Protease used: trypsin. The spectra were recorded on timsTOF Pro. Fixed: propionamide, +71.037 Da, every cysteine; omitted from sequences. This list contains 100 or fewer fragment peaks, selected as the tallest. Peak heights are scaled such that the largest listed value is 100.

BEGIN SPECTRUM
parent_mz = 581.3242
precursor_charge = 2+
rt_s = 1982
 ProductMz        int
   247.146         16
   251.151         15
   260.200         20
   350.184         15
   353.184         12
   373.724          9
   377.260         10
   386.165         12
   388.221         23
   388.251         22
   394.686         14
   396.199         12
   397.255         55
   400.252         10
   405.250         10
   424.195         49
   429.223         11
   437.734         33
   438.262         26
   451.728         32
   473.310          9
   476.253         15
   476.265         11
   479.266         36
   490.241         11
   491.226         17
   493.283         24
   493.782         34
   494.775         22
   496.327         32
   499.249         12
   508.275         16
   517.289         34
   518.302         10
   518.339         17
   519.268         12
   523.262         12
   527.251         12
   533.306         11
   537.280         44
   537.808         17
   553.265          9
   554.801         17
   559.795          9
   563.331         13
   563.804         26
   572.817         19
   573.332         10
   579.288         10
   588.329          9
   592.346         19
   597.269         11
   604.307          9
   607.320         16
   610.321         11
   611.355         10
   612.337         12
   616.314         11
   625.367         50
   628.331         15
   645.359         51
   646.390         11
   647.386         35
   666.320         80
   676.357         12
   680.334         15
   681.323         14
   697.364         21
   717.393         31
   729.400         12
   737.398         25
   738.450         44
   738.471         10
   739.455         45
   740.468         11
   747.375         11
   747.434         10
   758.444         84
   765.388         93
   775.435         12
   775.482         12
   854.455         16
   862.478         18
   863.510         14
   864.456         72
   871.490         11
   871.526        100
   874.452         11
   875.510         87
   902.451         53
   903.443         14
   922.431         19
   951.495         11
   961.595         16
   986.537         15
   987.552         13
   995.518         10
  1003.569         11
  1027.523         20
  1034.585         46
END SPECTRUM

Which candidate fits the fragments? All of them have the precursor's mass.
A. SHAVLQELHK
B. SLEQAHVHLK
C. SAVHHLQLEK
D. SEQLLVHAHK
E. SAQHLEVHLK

E, SAQHLEVHLK. Matched b and y ion counts: 4 for A, 9 for B, 5 for C, 2 for D and 16 for E.

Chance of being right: 99%
Fragment assignments: 765.388 -> b7 | 875.510 -> y7 | 666.320 -> b6 | 397.255 -> y3 | 902.451 -> b8 | 625.367 -> y5 | 424.195 -> b4 | 537.280 -> b5 | 738.450 -> y6 | 493.782 -> y8-NH3 2+ | 451.728 -> b8 2+ | 496.327 -> y4 | 438.262 -> y7 2+ | 737.398 -> a7 | 493.283 -> y8-H2O 2+ | 260.200 -> y2 | 572.817 -> parent-NH3 2+ | 537.808 -> y9 2+ | 508.275 -> b9 2+ | 986.537 -> y8-NH3 | 396.199 -> a4 | 519.268 -> b5-H2O | 874.452 -> a8 | 1003.569 -> y8 | 747.375 -> b7-H2O